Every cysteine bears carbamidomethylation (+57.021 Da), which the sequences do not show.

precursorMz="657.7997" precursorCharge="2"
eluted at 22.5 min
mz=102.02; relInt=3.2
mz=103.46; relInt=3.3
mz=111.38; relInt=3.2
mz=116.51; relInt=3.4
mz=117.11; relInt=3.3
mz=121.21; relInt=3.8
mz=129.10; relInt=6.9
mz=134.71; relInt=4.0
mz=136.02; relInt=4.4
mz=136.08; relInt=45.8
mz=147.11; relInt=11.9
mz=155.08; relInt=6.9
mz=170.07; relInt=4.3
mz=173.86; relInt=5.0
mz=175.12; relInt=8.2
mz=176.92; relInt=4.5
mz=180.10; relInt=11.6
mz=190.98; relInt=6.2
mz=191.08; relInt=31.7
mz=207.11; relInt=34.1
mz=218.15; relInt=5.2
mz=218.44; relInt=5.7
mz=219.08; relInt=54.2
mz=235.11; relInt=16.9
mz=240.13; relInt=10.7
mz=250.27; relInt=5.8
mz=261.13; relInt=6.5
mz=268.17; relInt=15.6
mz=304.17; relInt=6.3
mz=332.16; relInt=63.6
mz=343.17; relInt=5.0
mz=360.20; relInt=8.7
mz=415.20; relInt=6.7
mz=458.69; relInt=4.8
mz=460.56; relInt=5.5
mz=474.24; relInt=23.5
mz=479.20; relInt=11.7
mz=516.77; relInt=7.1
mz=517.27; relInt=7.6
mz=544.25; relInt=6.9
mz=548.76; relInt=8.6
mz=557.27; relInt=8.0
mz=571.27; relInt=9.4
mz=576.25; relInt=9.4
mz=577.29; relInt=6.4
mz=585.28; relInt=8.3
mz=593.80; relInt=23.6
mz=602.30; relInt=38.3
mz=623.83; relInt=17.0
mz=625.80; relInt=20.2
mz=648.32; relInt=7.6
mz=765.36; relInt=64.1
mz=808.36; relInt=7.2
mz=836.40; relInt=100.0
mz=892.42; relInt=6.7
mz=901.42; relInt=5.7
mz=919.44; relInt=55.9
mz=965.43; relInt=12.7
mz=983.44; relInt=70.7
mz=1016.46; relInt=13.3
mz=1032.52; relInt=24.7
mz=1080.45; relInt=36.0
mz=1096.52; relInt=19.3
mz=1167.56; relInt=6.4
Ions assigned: 836.40 is y7+, 983.44 is y8+, 765.36 is y6+, 332.16 is b3+, 919.44 is y8-CH4SO+, 219.08 is b2+, 136.08 is imm Y, 602.30 is y5+, 207.11 is AY-CO internal, 191.08 is a2+, 1032.52 is y9-CH4SO+, 474.24 is y4+, 625.80 is p-CH4SO++, 1096.52 is y9+, 235.11 is AY internal, 268.17 is b3-CH4SO+, 479.20 is b4+, 360.20 is y3+, 548.76 is y9++, 175.12 is y1+, 517.27 is y9-CH4SO++ iso1, 516.77 is y9-CH4SO++, 155.08 is b2-CH4SO+, 415.20 is b4-CH4SO+, 261.13 is LM[+15.9949] internal, 1167.56 is y10+, 304.17 is a3+, 343.17 is y3-NH3+
Hits: {"M[+15.9949]ALM[+15.9949]AYQNANR": "confident"}
Modifications: oxidation on M1 and oxidation on M4 | Chemical formula: C53H87N17O18S2 | Calculated mass: 1313.5856 Da | Error: -0.6 ppm | Bond coverage: 9 of 10 | Precursor neutral mass: 1313.585 Da | Order not fixed by the main ion series: A9-N10

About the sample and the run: The sample was taken from Prevotella intermedia ATCC 25611 = DSM 20706. Sample details: strain: ATCC 25611. Digestion was done with trypsin. Tandem mass spectra were obtained on Orbitrap Fusion Lumos.